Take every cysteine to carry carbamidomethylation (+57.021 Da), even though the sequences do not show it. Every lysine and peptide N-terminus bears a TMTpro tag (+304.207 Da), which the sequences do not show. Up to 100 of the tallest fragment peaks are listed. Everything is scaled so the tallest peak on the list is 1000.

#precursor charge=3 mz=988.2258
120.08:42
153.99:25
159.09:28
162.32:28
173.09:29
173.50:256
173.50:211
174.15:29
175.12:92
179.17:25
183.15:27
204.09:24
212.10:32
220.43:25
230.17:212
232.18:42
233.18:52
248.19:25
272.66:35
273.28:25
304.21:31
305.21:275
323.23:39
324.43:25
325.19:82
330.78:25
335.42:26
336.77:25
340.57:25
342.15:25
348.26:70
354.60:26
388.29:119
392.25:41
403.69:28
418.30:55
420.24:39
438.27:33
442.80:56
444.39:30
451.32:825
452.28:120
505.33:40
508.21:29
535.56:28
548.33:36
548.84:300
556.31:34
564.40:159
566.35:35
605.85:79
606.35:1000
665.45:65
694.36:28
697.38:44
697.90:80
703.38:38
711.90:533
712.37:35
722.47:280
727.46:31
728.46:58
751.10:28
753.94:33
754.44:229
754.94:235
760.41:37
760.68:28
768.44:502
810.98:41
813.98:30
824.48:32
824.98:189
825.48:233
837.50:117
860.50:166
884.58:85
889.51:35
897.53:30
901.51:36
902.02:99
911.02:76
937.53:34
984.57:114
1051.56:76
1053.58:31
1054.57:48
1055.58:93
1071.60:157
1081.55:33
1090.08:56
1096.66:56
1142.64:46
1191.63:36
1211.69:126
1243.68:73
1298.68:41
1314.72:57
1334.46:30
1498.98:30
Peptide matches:
- FKPDDPNLLATASFDGTIK - 99%
PTMs: only the fixed ones
Formula: C117[13C]21H219N25[15N]6O39
Theoretical neutral mass: 2961.6633 Da
Bonds covered: 16 of 18
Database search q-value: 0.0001
Residues whose order the peaks leave open: P3-D4, P6-N7
Annotation: [(451.32, "y_1"), (564.40, "y_2"), (665.45, "y_3"), (722.47, "y_4"), (837.50, "y_5"), (984.57, "y_6"), (1071.60, "y_7"), (1142.64, "y_8"), (1243.68, "y_9"), (1314.72, "y_10"), (452.28, "b_1"), (884.58, "b_2"), (442.80, "b_2^2"), (1096.66, "b_4"), (548.84, "b_4^2"), (1211.69, "b_5"), (606.35, "b_5^2"), (711.90, "b_7^2"), (768.44, "b_8^2"), (824.98, "b_9^2"), (860.50, "b_10^2"), (911.02, "b_11^2"), (1053.58, "y_7-H2O"), (1054.57, "y_7-NH3"), (703.38, "b_7-NH3^2"), (902.02, "b_11-H2O^2"), (937.53, "b_12-H2O^2"), (1191.63, "b_17-NH3^2"), (173.09, "internal-AT"), (212.10, "internal-PN"), (325.19, "internal-PNL"), (438.27, "internal-PNLL"), (760.41, "internal-KPDD"), (120.08, "imm F"), (305.21, "whole tag"), (825.48, "b_9^2+i")]

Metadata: Sample origin: Rattus norvegicus. Recorded for this sample: material: whole brain. Cleavage enzyme: trypsin. Fragment spectra were generated by HCD and measured on Orbitrap Fusion.